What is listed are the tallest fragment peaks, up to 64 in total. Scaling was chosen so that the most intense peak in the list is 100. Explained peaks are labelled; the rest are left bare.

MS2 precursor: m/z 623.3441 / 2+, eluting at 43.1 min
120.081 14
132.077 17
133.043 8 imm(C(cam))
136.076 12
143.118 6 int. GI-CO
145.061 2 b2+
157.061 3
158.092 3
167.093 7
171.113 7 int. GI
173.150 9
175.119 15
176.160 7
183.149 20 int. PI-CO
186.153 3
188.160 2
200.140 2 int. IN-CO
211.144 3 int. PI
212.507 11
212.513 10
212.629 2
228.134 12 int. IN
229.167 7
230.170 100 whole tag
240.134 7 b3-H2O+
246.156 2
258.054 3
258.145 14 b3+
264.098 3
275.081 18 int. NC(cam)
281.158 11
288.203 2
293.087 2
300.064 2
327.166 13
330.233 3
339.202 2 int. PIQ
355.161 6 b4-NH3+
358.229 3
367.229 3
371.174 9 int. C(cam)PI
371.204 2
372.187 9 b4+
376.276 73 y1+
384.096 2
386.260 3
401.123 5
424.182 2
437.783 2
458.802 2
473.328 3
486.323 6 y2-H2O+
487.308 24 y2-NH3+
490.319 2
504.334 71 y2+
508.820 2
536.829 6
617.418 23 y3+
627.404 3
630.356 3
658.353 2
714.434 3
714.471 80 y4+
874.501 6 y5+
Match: SGINC(cam)PIQK(tmt)
Match probability: 0.99
Calculated mass: 1244.6750 Da | Precursor mass error: -1.1 ppm | Explained intensity: 70% | Cleavages seen: 7 of 8 | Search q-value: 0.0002 | Source protein: NPC intracellular cholesterol transporter 2 (Npc2, Q9Z0J0) | Location: 95-103 | Measured neutral mass: 1244.674 Da

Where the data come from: Sampled organism(s): Mus musculus. Enzymatic digestion was performed using trypsin. Mass spectrometer: Q Exactive HF.